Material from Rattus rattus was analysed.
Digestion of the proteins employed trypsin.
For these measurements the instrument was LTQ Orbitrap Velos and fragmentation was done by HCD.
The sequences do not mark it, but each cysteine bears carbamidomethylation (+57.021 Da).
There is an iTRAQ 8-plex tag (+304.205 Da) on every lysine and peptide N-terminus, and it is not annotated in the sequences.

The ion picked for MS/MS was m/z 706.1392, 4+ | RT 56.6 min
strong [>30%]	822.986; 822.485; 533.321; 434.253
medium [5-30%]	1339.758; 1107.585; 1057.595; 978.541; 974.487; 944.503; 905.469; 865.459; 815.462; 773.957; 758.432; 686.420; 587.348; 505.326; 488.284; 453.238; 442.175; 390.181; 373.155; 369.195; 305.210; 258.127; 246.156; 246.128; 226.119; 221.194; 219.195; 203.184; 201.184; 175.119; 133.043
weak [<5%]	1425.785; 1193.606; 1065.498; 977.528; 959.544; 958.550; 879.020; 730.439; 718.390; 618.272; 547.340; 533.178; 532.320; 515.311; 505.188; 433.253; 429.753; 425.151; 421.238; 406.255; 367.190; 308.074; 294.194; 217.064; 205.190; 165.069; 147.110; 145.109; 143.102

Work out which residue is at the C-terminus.
That is arginine (R).

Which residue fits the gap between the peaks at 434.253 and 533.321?
Delta = 99.068; match: valine (V) (residue mass 99.068).

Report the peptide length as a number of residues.
A total of 19 residues.

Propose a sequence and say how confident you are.
EVPQM[Oxidation]CIPGKIEEVVLEAR (prob. 0.99)

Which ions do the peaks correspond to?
{"533.321": "b2", "434.253": "b1", "822.986": "y12++ iso1", "822.485": "y12++", "758.432": "b4", "246.156": "y2", "226.119": "int. PQ", "373.155": "int. PQM[Oxidation]", "944.503": "y8", "505.326": "a2", "1057.595": "y9", "175.119": "y1", "815.462": "y7", "686.420": "y6", "133.043": "Imm-C(cam)", "488.284": "y4", "305.210": "tag ion", "587.348": "y5", "773.957": "y11++", "905.469": "b5", "515.311": "b2-H2O", "1065.498": "b6", "533.178": "int. PQM[Oxidation]C", "308.074": "int. M[Oxidation]C", "406.255": "a1", "958.550": "int. PGKIEE", "879.020": "y13++", "730.439": "a4"}

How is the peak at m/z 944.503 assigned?
Identity of m/z 944.503: y8 - the last 8 residues (EEVVLEAR), charge 1+.

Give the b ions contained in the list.
b1, b2, b4, b5 and b6.